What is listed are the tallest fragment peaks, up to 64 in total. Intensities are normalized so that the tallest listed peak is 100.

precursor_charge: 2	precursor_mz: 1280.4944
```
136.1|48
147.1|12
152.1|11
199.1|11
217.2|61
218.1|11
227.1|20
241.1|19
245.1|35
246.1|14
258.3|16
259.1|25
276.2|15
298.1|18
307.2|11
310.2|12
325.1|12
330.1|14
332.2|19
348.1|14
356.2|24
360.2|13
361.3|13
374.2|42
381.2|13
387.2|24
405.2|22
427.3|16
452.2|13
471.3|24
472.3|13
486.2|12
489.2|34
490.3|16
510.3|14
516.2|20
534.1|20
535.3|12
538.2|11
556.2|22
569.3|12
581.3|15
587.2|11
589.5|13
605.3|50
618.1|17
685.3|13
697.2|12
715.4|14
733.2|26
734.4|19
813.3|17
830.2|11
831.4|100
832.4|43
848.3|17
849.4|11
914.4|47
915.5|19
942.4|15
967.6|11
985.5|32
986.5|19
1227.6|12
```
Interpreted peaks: y1 +K (147.1), y2 +E (276.2), y3 +E (405.2), y4 +E (534.1), y5 +A (605.3), y6 +E (734.4), y7 +P (831.4), b3 +GSN (259.1), b4 +P (356.2), y3-H2O (387.2), y4-H2O (516.2), y5-H2O (587.2), y7-H2O (813.3), y8-H3PO4 (914.4), y9-H3PO4 (985.5), y11-H3PO4 (1227.6), b3-H2O (241.1), b5-NH3 (486.2), a8 (848.3), y7 iso1 (832.4), y8-H3PO4 iso1 (915.5), y9-H3PO4 iso1 (986.5)
Call: GSNPFEDEDDEELAT(ph)PEAEEEK (prob. 99%)
Mass error: +1.8 ppm; Explained intensity: 43%; Bonds covered: 9 of 21; Observed mass: 2558.974 Da; Order not fixed by the main ion series: G1-N3, F5-T15

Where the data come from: Material from Mus musculus was analysed. Instrument = Orbitrap Fusion Lumos. Fragment m/z values are accurate only to about 0.5.